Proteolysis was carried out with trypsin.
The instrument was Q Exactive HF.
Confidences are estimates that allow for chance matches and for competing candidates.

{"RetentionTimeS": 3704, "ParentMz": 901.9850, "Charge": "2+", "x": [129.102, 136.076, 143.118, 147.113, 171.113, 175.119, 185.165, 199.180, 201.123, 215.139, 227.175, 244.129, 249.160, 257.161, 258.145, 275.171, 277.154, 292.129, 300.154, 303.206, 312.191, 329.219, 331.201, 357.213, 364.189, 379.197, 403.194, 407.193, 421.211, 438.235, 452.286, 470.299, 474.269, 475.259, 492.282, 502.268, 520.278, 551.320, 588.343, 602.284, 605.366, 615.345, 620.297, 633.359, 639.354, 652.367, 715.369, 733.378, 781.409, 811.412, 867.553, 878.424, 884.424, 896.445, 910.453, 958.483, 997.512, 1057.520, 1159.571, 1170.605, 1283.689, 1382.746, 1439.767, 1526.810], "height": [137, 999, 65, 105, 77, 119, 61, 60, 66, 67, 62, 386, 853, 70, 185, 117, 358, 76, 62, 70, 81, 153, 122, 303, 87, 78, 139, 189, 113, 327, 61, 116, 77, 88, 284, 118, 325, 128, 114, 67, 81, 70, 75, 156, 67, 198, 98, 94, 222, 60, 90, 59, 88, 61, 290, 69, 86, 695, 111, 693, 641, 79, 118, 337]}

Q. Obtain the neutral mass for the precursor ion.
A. The m/z less the proton mass (1.00728), all multiplied by 2, is 1801.955 Da.

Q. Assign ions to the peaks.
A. 147.113 = y1; 275.171 = y2; 438.235 = y3; 551.320 = y4; 652.367 = y5; 781.409 = y6; 910.453 = y7; 1057.520 = y8; 1170.605 = y9; 1283.689 = y10; 1382.746 = y11; 1439.767 = y12; 1526.810 = y13; 277.154 = b2; 364.189 = b3; 421.211 = b4; 520.278 = b5; 633.359 = b6; 129.102 = y1-H2O; 257.161 = y2-H2O; 258.145 = y2-NH3; 403.194 = b4-H2O; 502.268 = b5-H2O; 615.345 = b6-H2O; 249.160 = a2; 492.282 = a5; 605.366 = a6; 199.180 = internal-IL-CO; 201.123 = internal-LS; 215.139 = internal-TL; 227.175 = internal-IL; 244.129 = internal-SGV; 292.129 = internal-YQ; 357.213 = internal-LSGV; 136.076 = immonium Y

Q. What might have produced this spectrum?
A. YLSGVILFEETLYQK - 0.99

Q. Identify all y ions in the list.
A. y1, y2, y3, y4, y5, y6, y7, y8, y9, y10, y11, y12 and y13.